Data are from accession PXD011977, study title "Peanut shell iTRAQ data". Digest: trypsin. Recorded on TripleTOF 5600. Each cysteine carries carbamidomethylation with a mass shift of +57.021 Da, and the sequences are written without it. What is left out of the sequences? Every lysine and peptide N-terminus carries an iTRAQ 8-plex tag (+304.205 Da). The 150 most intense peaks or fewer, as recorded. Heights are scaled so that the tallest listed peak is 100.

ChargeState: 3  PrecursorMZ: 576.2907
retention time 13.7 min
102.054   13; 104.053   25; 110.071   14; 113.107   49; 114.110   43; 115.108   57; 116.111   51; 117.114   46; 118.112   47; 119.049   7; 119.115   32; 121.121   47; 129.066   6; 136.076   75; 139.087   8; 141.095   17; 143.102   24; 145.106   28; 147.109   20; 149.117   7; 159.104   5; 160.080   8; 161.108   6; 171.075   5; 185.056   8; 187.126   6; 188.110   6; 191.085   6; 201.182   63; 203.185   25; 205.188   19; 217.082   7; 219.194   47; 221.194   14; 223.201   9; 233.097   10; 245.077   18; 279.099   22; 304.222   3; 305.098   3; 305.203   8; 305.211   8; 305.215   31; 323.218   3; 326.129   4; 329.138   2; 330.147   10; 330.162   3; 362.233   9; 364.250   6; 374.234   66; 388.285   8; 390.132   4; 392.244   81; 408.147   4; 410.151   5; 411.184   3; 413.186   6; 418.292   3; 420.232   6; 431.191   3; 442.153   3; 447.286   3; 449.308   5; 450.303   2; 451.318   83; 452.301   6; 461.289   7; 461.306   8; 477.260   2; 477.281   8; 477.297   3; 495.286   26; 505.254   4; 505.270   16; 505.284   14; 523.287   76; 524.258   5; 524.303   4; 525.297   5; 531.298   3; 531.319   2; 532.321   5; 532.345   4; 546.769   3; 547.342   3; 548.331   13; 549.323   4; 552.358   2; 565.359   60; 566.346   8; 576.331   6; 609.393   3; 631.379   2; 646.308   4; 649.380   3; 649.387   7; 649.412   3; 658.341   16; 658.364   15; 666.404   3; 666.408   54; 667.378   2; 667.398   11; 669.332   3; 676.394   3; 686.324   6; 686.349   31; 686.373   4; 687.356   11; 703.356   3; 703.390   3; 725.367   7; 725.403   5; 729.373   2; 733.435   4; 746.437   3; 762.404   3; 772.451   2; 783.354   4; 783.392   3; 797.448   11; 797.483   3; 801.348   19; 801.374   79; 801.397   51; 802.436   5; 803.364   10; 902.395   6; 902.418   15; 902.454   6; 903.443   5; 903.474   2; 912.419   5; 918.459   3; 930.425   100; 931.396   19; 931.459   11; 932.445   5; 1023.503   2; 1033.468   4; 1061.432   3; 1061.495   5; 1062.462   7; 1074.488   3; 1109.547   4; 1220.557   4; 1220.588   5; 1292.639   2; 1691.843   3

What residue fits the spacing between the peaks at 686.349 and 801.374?
They sit 115.025 apart, and that matches aspartate (D) (residue mass 115.027).

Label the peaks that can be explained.
451.318	y1+ +K
565.359	y2+ +N
666.408	y3+ +T
797.448	y4+ +M
392.244	b1+ +S
523.287	b2+ +M
686.349	b3+ +Y
801.374	b4+ +D
930.425	b5+ +E
548.331	y2-NH3+
649.387	y3-NH3+
1023.503	y6-H2O+
505.270	b2-H2O+
364.250	a1+
495.286	a2+
902.418	a5+
217.082	internal DE-CO
233.097	internal MT
245.077	internal DE
279.099	internal YD
102.054	immonium E
104.053	immonium M
136.076	immonium Y
305.211	whole tag
113.107	tag reporter
114.110	tag reporter
115.108	tag reporter
116.111	tag reporter
117.114	tag reporter
118.112	tag reporter
119.115	tag reporter
121.121	tag reporter
687.356	b3+ iso1

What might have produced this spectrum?
SMYDEMTNK (confidence 99%)

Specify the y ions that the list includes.
y1, y2, y3 and y4.

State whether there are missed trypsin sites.
None.

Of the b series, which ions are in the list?
b1, b2, b3, b4 and b5.